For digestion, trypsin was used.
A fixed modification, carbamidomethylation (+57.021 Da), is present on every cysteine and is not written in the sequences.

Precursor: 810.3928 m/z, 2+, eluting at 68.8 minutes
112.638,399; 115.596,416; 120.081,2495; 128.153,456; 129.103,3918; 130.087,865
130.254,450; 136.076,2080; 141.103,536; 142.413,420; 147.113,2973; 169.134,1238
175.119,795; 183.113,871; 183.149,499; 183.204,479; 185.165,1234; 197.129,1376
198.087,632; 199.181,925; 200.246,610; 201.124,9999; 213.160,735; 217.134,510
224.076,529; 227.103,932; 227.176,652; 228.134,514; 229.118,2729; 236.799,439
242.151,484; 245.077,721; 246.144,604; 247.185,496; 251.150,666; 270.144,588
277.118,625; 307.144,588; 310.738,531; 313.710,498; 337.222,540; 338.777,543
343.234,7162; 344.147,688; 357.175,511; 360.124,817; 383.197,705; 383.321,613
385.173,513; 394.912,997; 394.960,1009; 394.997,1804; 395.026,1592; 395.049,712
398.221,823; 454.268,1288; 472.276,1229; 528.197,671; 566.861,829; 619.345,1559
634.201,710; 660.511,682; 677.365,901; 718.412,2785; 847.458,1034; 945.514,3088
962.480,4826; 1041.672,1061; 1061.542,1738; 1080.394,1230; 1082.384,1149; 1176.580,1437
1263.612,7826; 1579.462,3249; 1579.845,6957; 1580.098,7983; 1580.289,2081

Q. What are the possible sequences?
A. DLQSDVDEVFEPVK
Assignment confidence: near certain, 99%

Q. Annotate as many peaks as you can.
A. F immonium 120.081; y_1-H2O+ 129.103; y_1-NH3+ 130.087; y_1+ 147.113; int(PV-CO) 169.134; int(PV) 197.129; a_2+ 201.124; int(EP) 227.103; b_2+ 229.118; int(LQ) 242.151; int(DE) 245.077; int(FE) 277.118; y_3+ 343.234; int(VDE) 344.147; b_3+ 357.175; y_4-H2O+ 454.268; y_4+ 472.276; y_5+ 619.345; y_6+ 718.412; y_7+ 847.458; y_8+ 962.480; y_9+ 1061.542; y_10+ 1176.580; y_11+ 1263.612